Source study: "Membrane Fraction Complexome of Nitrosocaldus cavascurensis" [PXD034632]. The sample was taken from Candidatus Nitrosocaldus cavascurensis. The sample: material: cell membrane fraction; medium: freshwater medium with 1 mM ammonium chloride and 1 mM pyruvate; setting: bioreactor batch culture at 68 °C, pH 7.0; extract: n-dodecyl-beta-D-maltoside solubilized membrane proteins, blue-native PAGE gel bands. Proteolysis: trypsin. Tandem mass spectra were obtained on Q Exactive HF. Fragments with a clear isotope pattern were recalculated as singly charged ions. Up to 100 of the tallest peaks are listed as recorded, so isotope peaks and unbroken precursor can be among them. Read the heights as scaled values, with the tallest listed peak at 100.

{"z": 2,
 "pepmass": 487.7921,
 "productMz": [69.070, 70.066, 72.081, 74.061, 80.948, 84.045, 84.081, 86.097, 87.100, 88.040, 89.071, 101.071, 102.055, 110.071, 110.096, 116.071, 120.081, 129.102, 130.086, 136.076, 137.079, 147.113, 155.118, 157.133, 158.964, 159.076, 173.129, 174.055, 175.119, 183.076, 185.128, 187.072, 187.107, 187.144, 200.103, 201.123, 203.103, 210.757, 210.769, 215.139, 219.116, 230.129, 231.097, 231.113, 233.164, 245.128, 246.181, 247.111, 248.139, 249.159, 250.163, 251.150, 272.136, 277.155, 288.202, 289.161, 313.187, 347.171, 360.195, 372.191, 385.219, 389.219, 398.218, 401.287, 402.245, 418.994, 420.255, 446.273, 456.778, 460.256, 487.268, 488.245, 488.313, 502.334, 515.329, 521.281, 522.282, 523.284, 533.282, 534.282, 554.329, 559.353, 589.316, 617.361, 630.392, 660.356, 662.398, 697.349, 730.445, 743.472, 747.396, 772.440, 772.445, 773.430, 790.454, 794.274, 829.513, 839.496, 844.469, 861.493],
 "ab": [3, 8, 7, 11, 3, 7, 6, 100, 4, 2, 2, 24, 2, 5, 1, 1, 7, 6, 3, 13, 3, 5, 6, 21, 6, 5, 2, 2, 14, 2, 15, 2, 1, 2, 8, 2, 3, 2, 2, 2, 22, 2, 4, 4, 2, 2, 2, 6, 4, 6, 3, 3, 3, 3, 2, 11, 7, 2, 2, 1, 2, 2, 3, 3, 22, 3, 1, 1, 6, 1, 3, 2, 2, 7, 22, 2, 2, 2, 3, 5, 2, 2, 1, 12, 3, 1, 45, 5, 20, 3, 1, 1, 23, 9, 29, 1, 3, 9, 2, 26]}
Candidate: IAQFILNR
Chance of being right: 0.99
Next best: none found
Modifications: none
Formula: C45H75N13O11
Calculated monoisotopic mass: 973.5709 Da
Share of listed intensity explained: 55%
Protein match: ATP-binding protein (NCAV_1017, A0A2K5ARH3)
Residues: 583-590
Protein's organism: Candidatus Nitrosocaldus
Precursor neutral mass: 973.570 Da
Residues the ladder does not order: none
Ions assigned:
m/z 84.05: immonium Q-NH3
m/z 86.10: immonium L/I
m/z 87.10: immonium L/I isotope
m/z 101.07: immonium Q
m/z 120.08: immonium F
m/z 157.13: a2
m/z 175.12: y1
m/z 185.13: b2
m/z 200.10: int(AQ)
m/z 272.14: y2-NH3
m/z 289.16: y2
m/z 313.19: b3
m/z 347.17: int(AQF)
m/z 385.22: y3-NH3
m/z 389.22: int(QFI)
m/z 402.25: y3
m/z 460.26: b4
m/z 515.33: y4
m/z 662.40: y5
m/z 773.43: y6-NH3
m/z 790.45: y6
m/z 844.47: y7-NH3
m/z 861.49: y7